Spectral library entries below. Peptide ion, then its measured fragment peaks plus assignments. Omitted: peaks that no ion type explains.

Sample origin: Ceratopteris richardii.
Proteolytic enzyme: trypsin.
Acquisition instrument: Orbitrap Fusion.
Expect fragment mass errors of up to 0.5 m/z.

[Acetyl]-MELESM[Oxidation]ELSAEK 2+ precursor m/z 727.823
1309.56  0.307 [b11+ M+1]; 1308.45  0.394 [b11+];
1179.34  0.072 [b10+]; 1162.46  0.103 [b10-H2O+ M+1];
1161.44  0.168 [b10-H2O+]; 1153.45  0.129 [y10+ M+1];
1152.52  0.192 [y10+]; 1109.39  0.132 [b9+ M+1];
1108.32  0.271 [b9+]; 1080.43  0.076 [a9+];
1040.44  0.273 [y9+ M+1]; 1039.40  0.412 [y9+];
1022.39  0.434 [b8+ M+1]; 1021.38  0.865 [b8+];
911.35  0.249 [y8+ M+1]; 910.38  0.807 [y8+];
908.29  0.355 [b7+]; 892.36  0.068 [y8-H2O+];
824.30  0.084 [y7+ M+1]; 823.31  0.160 [y7+];
761.27  0.163 [b6-H2O+]; 718.55  0.483 [precursor-H2O++];
676.34  0.212 [y6+]; 641.40  0.335 [y11++];
633.20  0.089 [b5+ M+1]; 632.31  0.220 [b5+];
576.70  0.302 [y10++]; 547.30  0.112 [y5+];
545.18  0.239 [b4+]; 435.28  0.132 [y4+ M+1];
434.27  1.000 [y4+]; 416.24  0.265 [b3+];
347.28  0.228 [y3+]; 303.08  0.241 [b2+]
Confidence in the match: near certain, 99%